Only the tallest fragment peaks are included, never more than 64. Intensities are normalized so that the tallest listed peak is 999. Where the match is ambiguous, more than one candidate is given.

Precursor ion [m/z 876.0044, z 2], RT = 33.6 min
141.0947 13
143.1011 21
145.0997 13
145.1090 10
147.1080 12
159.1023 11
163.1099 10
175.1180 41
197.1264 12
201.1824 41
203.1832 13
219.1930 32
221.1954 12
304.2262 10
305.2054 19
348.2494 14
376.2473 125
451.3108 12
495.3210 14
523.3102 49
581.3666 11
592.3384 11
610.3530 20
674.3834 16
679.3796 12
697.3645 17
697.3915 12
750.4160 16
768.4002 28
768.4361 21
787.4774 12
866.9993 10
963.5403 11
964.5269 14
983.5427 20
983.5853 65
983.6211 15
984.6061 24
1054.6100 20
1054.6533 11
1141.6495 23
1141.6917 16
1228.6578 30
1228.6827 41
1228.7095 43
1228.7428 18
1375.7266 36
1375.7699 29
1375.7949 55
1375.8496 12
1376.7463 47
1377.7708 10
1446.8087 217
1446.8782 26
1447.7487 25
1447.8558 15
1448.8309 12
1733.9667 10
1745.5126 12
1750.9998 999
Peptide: [iTRAQ8plex]-AFSSAPVISLAVER
Confidence: 99%
Lower-ranked matches: none
Explained intensity: 62%
Bond coverage: 9 of 13
Precursor neutral mass: 1749.994 Da
Order taken from the database: P6-V7, S9-V12
Ions assigned: 175.1180 = y1; 674.3834 = y6; 787.4774 = y7; 983.5853 = y9; 1054.6100 = y10; 1141.6495 = y11; 1228.6827 = y12; 1375.7699 = y13; 376.2473 = b1; 523.3102 = b2; 610.3530 = b3; 697.3915 = b4; 964.5269 = b7; 1447.8558 = b12; 592.3384 = b3-18; 679.3796 = b4-18; 750.4160 = b5-18; 348.2494 = a1; 495.3210 = a2; 866.9993 = precursor-18^2; 1750.9998 = precursor; 581.3666 = internal PVISLA

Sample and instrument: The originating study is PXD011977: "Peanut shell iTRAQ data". The specimen is from Arachis hypogaea. Conditions of this sample: run type: fraction series; material: shell; extract: high-pH reversed-phase peptide fraction; itraq channels: mixed treatment conditions. Protein digestion was performed with trypsin. Instrument: TripleTOF 5600.